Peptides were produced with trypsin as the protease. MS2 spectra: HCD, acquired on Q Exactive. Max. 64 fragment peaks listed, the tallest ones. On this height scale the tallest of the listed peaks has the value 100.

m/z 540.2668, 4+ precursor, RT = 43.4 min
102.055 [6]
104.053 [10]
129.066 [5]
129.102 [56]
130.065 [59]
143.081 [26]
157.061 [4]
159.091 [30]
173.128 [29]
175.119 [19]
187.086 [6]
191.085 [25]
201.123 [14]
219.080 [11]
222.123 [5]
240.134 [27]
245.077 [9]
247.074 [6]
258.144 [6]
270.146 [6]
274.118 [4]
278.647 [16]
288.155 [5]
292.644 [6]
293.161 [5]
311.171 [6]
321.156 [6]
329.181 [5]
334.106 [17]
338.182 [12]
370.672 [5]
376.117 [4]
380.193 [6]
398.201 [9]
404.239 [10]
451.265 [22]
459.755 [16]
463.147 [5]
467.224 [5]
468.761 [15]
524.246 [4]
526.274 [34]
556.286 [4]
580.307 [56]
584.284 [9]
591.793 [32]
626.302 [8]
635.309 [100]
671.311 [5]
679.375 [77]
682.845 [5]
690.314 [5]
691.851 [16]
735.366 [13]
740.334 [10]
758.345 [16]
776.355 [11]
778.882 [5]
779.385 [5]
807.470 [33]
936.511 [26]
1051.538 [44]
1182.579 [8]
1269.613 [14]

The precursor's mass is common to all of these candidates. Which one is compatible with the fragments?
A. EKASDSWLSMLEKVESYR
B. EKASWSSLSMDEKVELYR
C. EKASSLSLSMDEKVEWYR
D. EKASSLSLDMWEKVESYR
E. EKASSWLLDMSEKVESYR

B = EKASWSSLSMDEKVELYR. Matched b and y ions per candidate: 4 for A, 22 for B, 4 for C, 4 for D and 5 for E.

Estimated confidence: 0.99
Fragment ions:
- y1, 175.119
- y2, 338.182
- y3, 451.265
- y4, 580.307
- y5, 679.375
- y6, 807.470
- y6++, 404.239
- y7, 936.511
- y7++, 468.761
- y8, 1051.538
- y8++, 526.274
- y9, 1182.579
- y9++, 591.793
- y10, 1269.613
- y10++, 635.309
- y11++, 691.851
- y12++, 735.366
- y13++, 778.882
- b2, 258.144
- b3, 329.181
- b7, 776.355
- b13++, 740.334
- y2-NH3, 321.156
- y7-H2O++, 459.755
- y10-H2O++, 626.302
- y11-H2O++, 682.845
- b2-H2O, 240.134
- b3-H2O, 311.171
- b4-H2O, 398.201
- b5-H2O, 584.284
- b5-H2O++, 292.644
- b6-H2O, 671.311
- b7-H2O, 758.345
- a1, 102.055
- int(SL-CO), 173.128
- int(SM-CO), 191.085
- int(SL), 201.123
- int(SM), 219.080
- int(DE), 245.077
- int(MD), 247.074
- int(SSL-H2O), 270.146
- int(SW), 274.118
- int(SSL), 288.155
- int(SMD), 334.106
- int(MDE), 376.117
- int(SMDE), 463.147
- imm(M), 104.053
- imm(W), 159.091
- y13++ iso1, 779.385